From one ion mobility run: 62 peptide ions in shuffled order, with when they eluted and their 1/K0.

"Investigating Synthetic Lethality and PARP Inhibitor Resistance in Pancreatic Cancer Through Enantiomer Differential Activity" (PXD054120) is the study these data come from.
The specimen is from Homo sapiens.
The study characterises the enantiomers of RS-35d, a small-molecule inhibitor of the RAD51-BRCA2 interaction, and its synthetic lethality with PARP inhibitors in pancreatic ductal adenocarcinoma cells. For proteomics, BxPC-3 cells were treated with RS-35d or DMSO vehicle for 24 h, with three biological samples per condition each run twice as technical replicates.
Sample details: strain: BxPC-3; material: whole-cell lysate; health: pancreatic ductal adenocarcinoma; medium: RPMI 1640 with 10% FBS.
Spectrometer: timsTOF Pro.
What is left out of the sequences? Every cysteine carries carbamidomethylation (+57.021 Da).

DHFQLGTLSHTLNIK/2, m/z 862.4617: 35.7 min, 1/K0 1.158
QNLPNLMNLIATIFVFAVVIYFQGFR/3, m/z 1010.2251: 59.0 min, 1/K0 1.232
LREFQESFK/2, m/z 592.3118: 22.6 min, 1/K0 0.905
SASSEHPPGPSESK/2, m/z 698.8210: 11.1 min, 1/K0 0.966
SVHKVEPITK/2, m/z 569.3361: 11.0 min, 1/K0 0.893
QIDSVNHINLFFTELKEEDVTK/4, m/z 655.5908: 44.2 min, 1/K0 0.959
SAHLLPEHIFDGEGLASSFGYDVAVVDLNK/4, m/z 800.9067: 52.1 min, 1/K0 1.073
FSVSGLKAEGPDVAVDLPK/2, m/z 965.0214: 38.9 min, 1/K0 1.209
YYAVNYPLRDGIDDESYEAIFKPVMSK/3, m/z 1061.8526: 46.4 min, 1/K0 1.101
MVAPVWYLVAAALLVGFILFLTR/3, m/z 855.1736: 59.1 min, 1/K0 1.166
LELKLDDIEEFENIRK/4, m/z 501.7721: 42.0 min, 1/K0 0.809
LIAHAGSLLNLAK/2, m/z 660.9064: 32.8 min, 1/K0 1.005
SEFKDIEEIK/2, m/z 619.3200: 25.9 min, 1/K0 0.941
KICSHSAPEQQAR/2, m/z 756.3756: 7.4 min, 1/K0 1.005
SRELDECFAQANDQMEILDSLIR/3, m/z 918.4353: 51.9 min, 1/K0 0.978
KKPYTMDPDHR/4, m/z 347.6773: 7.7 min, 1/K0 0.701
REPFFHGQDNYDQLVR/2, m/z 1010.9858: 29.6 min, 1/K0 1.155
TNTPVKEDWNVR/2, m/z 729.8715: 22.4 min, 1/K0 0.991
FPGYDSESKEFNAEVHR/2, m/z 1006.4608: 27.6 min, 1/K0 1.157
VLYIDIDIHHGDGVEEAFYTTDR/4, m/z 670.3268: 57.8 min, 1/K0 0.930
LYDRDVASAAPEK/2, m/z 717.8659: 19.0 min, 1/K0 1.026
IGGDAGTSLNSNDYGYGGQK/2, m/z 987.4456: 26.3 min, 1/K0 1.123
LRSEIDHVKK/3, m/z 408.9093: 7.8 min, 1/K0 0.731
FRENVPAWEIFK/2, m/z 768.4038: 38.9 min, 1/K0 1.017
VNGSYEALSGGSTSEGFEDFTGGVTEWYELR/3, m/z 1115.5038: 58.6 min, 1/K0 1.059
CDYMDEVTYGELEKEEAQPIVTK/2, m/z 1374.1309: 40.3 min, 1/K0 1.322
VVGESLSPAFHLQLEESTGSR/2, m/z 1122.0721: 38.8 min, 1/K0 1.220
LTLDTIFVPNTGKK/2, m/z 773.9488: 38.1 min, 1/K0 1.079
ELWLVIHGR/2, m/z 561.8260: 35.1 min, 1/K0 0.905
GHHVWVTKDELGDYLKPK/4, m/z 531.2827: 28.2 min, 1/K0 0.836
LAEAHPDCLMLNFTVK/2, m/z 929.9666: 39.8 min, 1/K0 1.152
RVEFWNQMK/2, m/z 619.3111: 27.1 min, 1/K0 0.917
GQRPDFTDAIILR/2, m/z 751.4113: 36.0 min, 1/K0 1.057
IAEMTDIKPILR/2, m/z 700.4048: 33.3 min, 1/K0 1.037
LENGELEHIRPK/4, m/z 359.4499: 19.5 min, 1/K0 0.701
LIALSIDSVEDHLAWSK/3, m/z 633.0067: 58.3 min, 1/K0 0.870
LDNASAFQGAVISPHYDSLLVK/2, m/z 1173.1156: 42.2 min, 1/K0 1.308
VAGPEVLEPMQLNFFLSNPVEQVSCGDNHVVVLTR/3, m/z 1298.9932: 57.5 min, 1/K0 1.168
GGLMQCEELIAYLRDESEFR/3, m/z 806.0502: 49.5 min, 1/K0 1.044
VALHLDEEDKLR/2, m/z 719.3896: 25.0 min, 1/K0 1.058
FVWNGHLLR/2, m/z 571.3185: 33.5 min, 1/K0 0.932
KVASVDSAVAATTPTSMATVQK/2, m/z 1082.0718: 28.5 min, 1/K0 1.219
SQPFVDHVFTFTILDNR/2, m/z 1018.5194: 48.9 min, 1/K0 1.213
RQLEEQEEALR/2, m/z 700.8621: 21.5 min, 1/K0 0.980
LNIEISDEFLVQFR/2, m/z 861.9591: 58.8 min, 1/K0 1.097
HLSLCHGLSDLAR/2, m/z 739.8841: 27.2 min, 1/K0 1.035
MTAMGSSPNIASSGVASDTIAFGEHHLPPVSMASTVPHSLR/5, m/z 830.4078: 43.7 min, 1/K0 1.085
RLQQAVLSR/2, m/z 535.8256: 15.9 min, 1/K0 0.903
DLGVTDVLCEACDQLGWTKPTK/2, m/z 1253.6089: 50.4 min, 1/K0 1.340
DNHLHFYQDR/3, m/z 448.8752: 19.2 min, 1/K0 0.783
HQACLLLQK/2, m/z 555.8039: 19.3 min, 1/K0 0.909
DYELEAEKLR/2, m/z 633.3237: 26.5 min, 1/K0 0.965
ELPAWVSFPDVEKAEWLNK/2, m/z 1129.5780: 50.7 min, 1/K0 1.248
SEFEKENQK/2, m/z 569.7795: 10.2 min, 1/K0 0.871
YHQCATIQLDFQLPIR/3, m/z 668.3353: 57.1 min, 1/K0 0.855
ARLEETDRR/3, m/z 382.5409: 7.4 min, 1/K0 0.713
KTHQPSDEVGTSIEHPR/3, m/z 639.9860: 15.0 min, 1/K0 0.904
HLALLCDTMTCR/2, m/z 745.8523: 30.5 min, 1/K0 1.017
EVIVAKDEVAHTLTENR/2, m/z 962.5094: 26.4 min, 1/K0 1.173
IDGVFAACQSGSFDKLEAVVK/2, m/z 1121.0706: 42.0 min, 1/K0 1.333
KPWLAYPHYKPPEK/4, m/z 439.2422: 23.7 min, 1/K0 0.779
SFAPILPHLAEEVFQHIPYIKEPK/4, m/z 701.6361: 55.4 min, 1/K0 0.949